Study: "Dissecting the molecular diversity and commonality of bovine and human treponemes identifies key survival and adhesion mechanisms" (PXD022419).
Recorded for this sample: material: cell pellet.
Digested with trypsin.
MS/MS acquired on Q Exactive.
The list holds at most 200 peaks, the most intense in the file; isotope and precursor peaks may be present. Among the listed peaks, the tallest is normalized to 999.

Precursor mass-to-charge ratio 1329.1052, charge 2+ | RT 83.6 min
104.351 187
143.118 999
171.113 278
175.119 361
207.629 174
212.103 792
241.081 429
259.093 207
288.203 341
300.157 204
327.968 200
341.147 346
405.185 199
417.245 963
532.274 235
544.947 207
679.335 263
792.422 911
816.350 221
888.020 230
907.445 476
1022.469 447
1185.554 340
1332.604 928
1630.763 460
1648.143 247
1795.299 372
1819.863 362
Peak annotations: y1 +R (175.119) | y2 +L (288.203) | y3 +E (417.245) | y4 +D (532.274) | y5 +F (679.335) | y6 +L (792.422) | y7 +D (907.445) | y8 +D (1022.469) | y9 +Y (1185.554) | y10 +F (1332.604) | y13 +GLQ (1630.763) | b2 +GI (171.113) | b3 +E (300.157) | a2 (143.118) | PN internal (212.103) | EE-H2O internal (241.081) | EE internal (259.093) | EPN internal (341.147)
Sequence: GIEEEPNEEGLQFYDDLFDELR - confident
Modifications: none
Chemical formula: C117H169N27O44
Share of listed intensity explained: 79%
Bond coverage: 13 of 21
Protein: 6-phospho-beta-glucosidase (bglA, A0A0B7GVP2)
Residues: 94-115
Precursor neutral mass: 2656.196 Da